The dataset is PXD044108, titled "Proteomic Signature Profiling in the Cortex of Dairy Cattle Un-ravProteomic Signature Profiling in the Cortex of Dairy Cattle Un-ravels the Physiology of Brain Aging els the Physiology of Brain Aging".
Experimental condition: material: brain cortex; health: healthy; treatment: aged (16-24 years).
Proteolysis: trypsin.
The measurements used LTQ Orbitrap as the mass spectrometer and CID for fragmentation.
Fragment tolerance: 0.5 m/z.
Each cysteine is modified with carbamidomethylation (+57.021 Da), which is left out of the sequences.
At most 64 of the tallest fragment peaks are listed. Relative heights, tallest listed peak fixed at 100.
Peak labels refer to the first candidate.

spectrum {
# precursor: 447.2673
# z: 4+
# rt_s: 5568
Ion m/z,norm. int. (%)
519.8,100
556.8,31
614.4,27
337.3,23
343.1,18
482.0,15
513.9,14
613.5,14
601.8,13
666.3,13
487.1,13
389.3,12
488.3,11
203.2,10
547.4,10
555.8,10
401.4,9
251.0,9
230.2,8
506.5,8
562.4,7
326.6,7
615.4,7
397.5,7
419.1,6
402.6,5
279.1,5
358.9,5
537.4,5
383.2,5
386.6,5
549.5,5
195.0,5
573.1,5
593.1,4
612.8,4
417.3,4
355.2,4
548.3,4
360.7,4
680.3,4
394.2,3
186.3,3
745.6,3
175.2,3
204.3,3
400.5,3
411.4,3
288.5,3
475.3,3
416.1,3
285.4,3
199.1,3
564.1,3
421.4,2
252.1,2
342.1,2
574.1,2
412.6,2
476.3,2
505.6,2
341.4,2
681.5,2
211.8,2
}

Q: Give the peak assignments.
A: 175.2: y1 +R, 389.3: y3 +TL, 337.3: y6^2 +GKV, 487.1: y9^2 +IGE, 601.8: y11^2 +ET, 666.3: y12^2 +K, 482.0: y13^3 +L, 519.8: y14^3 +L, 230.2: b2 +TQ, 343.1: b3 +L

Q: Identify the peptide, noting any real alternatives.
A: TQLLKETIGEGKVTLR
Confidence in the match: 99%

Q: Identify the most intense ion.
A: Ion: y14^3. m/z: 519.8. Corresponds to the last 14 residues (LLKETIGEGKVTLR), charge 3+.

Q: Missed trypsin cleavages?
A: The sequence shows 2: after K5 and K12.

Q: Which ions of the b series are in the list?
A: b2 and b3.

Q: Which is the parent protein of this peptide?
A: Myelin-oligodendrocyte glycoprotein (MOG, P55803), residues 97 to 112.